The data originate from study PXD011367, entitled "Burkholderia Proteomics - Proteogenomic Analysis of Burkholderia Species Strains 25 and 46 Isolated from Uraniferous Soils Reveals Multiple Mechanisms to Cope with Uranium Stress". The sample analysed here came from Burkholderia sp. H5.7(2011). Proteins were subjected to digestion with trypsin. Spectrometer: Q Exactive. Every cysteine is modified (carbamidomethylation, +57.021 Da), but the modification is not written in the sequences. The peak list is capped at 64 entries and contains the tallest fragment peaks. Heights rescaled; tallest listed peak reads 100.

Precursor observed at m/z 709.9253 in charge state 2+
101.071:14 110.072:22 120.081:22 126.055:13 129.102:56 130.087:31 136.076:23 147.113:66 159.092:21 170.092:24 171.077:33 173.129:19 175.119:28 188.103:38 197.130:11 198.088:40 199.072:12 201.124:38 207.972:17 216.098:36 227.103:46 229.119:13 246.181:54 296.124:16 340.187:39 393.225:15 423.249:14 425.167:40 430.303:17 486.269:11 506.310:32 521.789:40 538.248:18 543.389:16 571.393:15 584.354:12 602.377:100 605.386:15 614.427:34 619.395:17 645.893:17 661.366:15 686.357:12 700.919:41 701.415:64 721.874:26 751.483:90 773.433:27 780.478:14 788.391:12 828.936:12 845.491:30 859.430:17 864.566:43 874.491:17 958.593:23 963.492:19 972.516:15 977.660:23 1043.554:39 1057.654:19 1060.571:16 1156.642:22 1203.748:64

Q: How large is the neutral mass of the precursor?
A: 1417.836 Da, the result of (m/z minus 1.00728) times 2.

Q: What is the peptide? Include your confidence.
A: QSPELIHALAIVK (high)

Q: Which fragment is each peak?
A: a1 at 101.071, H immonium at 110.072, y1-H2O at 129.102, y1-NH3 at 130.087, y1 at 147.113, a2 at 188.103, b2-H2O at 198.088, b2-NH3 at 199.072, b2 at 216.098, PE internal at 227.103, y2 at 246.181, b3-NH3 at 296.124, PEL internal at 340.187, HALA internal at 393.225, b4-NH3 at 425.167, y4 at 430.303, b9-H2O++ at 486.269, b10-H2O++ at 521.789, b5-NH3 at 538.248, y5 at 543.389, y11++ at 602.377, y6 at 614.427, y12++ at 645.893, PELIHA internal at 661.366, precursor-H2O++ at 700.919, precursor-NH3++ at 701.415, y7 at 751.483, b7-NH3 at 788.391, b8-NH3 at 859.430, y8 at 864.566, b9-NH3 at 972.516, y9 at 977.660, b10-NH3 at 1043.554, b10 at 1060.571, b11-NH3 at 1156.642, y11 at 1203.748